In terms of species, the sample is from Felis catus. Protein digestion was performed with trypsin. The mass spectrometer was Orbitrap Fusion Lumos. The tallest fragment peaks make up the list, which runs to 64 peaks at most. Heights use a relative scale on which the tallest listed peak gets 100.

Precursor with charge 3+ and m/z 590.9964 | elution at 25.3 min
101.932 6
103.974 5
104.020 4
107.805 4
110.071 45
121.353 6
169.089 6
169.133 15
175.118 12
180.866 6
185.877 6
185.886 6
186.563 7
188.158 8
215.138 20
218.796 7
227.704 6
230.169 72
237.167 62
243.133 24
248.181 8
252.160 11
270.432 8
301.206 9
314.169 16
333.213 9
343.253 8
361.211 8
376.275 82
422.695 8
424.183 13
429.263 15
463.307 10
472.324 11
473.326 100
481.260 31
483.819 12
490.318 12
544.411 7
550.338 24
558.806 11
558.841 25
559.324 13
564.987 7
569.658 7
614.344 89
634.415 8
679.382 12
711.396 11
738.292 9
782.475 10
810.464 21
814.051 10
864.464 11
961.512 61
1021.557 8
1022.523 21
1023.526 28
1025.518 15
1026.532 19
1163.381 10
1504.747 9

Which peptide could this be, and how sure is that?
1. [TMT6plex]-AQGQPVPGQESSK[TMT6plex] (prob. 0.99)

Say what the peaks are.
230.169 = tag ion | 301.206 = b1+ | 376.275 = y1+ | 429.263 = b2+ | 463.307 = y2+ | 481.260 = y7++ | 550.338 = y3+ | 614.344 = b4+ | 679.382 = y4+ | 711.396 = b5+ | 782.475 = a6+ | 810.464 = b6+ | 864.464 = y6+ | 961.512 = y7+

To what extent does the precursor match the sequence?
Since the calculated m/z is 590.9965, the error works out to -0.2 ppm.

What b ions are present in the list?
b1, b2, b4, b5 and b6.